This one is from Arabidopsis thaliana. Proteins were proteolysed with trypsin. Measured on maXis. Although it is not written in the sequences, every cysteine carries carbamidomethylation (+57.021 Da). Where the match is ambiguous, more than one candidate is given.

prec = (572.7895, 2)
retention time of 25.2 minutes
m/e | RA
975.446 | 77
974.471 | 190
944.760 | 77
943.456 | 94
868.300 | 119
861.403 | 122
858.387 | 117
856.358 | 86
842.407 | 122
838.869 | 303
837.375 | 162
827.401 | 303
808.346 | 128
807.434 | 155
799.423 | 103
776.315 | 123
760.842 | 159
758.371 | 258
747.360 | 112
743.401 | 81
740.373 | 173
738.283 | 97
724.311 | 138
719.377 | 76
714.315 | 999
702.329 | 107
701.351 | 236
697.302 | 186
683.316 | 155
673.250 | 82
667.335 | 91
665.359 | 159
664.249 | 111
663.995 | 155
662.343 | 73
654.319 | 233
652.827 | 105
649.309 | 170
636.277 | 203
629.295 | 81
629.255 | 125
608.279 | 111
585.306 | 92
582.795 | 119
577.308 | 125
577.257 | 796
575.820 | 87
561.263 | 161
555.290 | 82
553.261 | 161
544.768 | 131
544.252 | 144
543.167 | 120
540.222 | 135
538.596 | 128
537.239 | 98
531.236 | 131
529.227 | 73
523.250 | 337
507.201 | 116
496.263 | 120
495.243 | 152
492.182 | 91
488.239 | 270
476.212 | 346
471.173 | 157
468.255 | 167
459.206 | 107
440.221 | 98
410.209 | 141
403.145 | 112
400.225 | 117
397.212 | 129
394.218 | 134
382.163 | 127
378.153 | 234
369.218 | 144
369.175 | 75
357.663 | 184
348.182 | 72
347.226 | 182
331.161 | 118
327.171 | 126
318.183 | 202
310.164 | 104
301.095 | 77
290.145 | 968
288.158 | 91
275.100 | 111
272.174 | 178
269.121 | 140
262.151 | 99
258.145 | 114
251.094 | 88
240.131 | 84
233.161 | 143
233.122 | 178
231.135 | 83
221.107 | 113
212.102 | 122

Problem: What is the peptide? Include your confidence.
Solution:
- VAFLHTADDR [almost certain]

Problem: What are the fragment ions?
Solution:
290.145 → y2
318.183 → b3
357.663 → y6(2+)
403.145 → internal TADD
476.212 → y4
523.250 → y9(2+)
577.257 → y5
697.302 → y6-NH3
714.315 → y6
827.401 → y7
974.471 → y8

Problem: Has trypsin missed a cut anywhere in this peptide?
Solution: No missed sites.

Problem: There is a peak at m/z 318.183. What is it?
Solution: That's b3 at m/z 318.183, in other words the first 3 residues (VAF), charge 1+.

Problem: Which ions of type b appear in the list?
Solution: b3.

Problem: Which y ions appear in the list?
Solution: y2, y4, y5, y6, y7, y8 and y9.